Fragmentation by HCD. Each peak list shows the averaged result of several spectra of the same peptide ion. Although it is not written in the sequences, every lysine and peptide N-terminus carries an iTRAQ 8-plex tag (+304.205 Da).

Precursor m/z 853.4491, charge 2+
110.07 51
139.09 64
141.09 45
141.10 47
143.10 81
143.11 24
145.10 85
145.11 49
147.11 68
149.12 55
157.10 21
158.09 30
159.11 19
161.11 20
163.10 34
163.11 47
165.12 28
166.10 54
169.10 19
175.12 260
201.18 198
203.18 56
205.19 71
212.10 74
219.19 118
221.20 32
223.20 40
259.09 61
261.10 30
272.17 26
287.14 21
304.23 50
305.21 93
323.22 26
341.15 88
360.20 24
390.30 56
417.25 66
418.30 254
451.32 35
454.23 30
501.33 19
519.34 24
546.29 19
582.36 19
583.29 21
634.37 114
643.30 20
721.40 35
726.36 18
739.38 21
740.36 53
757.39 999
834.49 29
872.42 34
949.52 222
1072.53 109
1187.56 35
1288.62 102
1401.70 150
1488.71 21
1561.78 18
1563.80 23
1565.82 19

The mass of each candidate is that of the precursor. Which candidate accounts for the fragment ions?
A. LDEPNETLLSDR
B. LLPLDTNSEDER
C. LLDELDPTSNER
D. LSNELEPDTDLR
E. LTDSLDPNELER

E (LTDSLDPNELER). How many b and y ions match? 3 for A, 3 for B, 3 for C, 3 for D and 14 for E.

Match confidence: 99%
Marked peaks: 158.09 -> y1-NH3, 175.12 -> y1, 212.10 -> int PN, 287.14 -> y2-NH3, 305.21 -> whole tag, 341.15 -> int PNE, 390.30 -> a1, 417.25 -> y3, 418.30 -> b1, 454.23 -> int PNEL, 501.33 -> b2-H2O, 519.34 -> b2, 546.29 -> y4, 634.37 -> b3, 643.30 -> y5-NH3, 721.40 -> b4, 739.38 -> y6-H2O, 740.36 -> y6-NH3, 757.39 -> y6, 834.49 -> b5, 872.42 -> y7, 949.52 -> b6, 1072.53 -> y9, 1187.56 -> y10, 1288.62 -> y11